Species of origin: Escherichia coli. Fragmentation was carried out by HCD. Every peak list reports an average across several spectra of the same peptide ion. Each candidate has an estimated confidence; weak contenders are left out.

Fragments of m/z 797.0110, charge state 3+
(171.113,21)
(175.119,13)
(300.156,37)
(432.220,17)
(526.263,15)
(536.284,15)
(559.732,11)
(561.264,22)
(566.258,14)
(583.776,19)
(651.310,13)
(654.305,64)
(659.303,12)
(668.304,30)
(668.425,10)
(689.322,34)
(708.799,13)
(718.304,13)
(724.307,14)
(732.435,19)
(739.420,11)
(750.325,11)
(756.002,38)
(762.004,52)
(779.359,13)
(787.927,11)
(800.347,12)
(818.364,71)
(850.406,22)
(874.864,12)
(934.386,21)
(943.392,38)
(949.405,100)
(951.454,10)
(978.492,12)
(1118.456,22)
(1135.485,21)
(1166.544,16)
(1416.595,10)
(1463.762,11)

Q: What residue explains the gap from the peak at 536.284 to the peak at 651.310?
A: gap=115.026; residue=aspartate (D); residue mass=115.027

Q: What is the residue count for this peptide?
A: A total of 20 residues.

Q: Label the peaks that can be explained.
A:
- 171.11: b2
- 175.12: y1
- 300.16: b3
- 432.22: y3
- 536.28: b5
- 559.73: y8-NH3++
- 561.26: y4
- 651.31: b6
- 689.32: y5
- 800.35: y6-H2O
- 818.36: y6
- 850.41: b9
- 949.41: y7
- 951.45: b10
- 1118.46: y8-NH3
- 1135.49: y8

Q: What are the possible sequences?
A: IGEVHDGAATM[Carbamidomethyl]DWMEQEQER 0.90 / IGEVHDGAATMD[Carbamidomethyl]WMEQEQER 0.10

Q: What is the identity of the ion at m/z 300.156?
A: The peak at m/z 300.156 comes from b3, that is, the first 3 residues (IGE), charge 1+.

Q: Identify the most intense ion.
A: Ion: y7. m/z: 949.405. Corresponds to the last 7 residues (MEQEQER), charge 1+.